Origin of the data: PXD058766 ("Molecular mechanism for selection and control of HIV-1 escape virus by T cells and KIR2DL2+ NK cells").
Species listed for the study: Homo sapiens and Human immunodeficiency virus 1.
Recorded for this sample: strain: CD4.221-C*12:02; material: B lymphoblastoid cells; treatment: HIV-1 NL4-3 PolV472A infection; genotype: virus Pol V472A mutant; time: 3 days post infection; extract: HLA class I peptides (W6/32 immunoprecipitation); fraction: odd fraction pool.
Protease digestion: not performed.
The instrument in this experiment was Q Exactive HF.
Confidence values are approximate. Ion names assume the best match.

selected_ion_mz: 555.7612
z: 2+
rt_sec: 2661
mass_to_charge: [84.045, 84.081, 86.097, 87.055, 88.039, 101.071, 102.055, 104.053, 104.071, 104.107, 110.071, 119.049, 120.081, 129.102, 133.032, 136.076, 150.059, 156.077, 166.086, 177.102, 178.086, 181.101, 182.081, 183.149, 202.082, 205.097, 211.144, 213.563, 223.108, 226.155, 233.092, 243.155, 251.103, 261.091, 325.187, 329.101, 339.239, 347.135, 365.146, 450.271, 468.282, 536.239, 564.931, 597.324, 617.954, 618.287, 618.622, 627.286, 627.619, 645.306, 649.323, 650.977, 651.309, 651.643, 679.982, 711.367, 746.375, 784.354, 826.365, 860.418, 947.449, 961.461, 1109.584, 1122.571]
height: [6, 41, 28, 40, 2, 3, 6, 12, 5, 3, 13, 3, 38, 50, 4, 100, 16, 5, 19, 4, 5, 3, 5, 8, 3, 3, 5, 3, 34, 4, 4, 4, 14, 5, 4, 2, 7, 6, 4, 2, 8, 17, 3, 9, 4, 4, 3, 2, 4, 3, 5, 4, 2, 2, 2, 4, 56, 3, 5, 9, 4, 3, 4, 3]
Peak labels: imm Y at 136.076; y(6) at 746.375; imm K-17 at 84.081; imm N at 87.055; a(2) at 223.108; imm L/I at 86.097; y(4) at 536.239; y(1) at 150.059; b(2) at 251.103; imm M at 104.053; PIKEE internal at 597.324; y(7) at 860.418; PI-28 internal at 183.149; PIKE internal at 468.282; PIK internal at 339.239; imm E at 102.055; imm E-18 at 84.045; b(3)-18 at 347.135; y(5) at 649.323; y(2)-18 at 261.091; PI internal at 211.144; NPI internal at 325.187; b(3) at 365.146; b(2)-18 at 233.092; y(8) at 947.449; SN internal at 202.082; b(8) at 961.461
Candidates, best first:
  YSNPIKEEM [0.99]
Modifications: none; Molecular formula: C48H75N11O17S; Intensity explained: 66%; Bonds covered: 6 of 8; Protein: U2 snRNP-associated SURP motif-containing protein (U2SURP, O15042); Species: Homo sapiens